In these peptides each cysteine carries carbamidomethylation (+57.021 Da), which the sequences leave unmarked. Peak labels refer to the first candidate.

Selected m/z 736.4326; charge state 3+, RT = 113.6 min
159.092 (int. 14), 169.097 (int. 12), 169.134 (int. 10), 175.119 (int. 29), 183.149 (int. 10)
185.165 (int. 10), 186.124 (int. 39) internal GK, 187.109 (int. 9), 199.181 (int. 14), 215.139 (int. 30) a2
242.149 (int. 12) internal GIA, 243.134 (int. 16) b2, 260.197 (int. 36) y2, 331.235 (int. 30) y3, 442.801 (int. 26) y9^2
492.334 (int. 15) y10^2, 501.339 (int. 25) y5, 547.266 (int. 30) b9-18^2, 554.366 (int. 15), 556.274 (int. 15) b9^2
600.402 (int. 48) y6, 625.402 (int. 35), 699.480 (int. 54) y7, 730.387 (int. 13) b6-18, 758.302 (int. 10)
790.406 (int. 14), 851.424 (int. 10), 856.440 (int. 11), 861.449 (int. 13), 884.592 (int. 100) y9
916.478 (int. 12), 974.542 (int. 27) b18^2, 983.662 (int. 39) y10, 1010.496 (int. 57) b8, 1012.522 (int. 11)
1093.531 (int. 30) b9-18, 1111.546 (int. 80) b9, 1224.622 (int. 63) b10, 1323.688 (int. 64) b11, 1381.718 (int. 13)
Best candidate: ELVRSYFDTLVGKVVGIALK
Assignment confidence: 99%
Elemental formula: C103H171N25O28; Precursor error: +1.6 ppm; Explained intensity: 77%; Neutral mass: 2206.276 Da

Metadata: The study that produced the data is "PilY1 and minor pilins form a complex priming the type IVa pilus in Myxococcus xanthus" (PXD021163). Sample origin: Myxococcus xanthus DK 1622. Sample conditions: strain: DK1622 derivative. The protease used was trypsin. Spectrometer: Q Exactive.